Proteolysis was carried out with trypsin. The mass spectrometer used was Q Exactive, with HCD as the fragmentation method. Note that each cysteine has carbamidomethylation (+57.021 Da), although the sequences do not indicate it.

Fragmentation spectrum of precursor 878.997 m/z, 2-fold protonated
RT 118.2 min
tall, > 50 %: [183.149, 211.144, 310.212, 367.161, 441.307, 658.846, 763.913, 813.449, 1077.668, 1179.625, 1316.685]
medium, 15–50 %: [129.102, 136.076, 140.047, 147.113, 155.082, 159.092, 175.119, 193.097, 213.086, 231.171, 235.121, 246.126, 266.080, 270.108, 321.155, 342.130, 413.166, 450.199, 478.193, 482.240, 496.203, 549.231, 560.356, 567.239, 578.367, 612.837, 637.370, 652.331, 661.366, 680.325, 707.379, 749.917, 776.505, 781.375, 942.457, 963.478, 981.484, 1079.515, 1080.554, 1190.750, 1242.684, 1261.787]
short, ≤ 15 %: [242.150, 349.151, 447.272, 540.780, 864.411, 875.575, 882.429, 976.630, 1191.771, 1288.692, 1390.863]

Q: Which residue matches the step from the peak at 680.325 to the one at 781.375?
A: That is a gap of 101.050, so it matches threonine (T) (residue mass 101.048).

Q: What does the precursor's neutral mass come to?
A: 1755.979 Da, i.e. (m/z − 1.00728) × 2.

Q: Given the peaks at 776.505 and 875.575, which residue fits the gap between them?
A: Between the peaks lies a gap of 99.070, matching valine (V), for which the residue mass is 99.068.

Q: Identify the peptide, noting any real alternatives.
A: PGPDEAITTVVVHPIVL [99%]

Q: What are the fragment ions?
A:
211.144,int(PI)
441.307,y4
658.846,b13++
367.161,b4
183.149,int(PI-CO)
813.449,b16++
1077.668,y10
763.913,b15++
1316.685,b13
1179.625,b12
310.212,int(PIV)
1080.554,b11
680.325,b7
496.203,b5
578.367,y5
567.239,b6
231.171,y2
963.478,b10-H2O
155.082,b2
235.121,int(HP)
1190.750,y11
213.086,int(PD)
413.166,int(PDEA)
652.331,a7
981.484,b10
776.505,y7
549.231,b6-H2O
478.193,b5-H2O
342.130,int(PDE)
1261.787,y12
707.379,b14++
270.108,int(GPD)
781.375,b8
864.411,b9-H2O
447.272,int(VHPI)
1288.692,a13
882.429,b9
349.151,b4-H2O
875.575,y8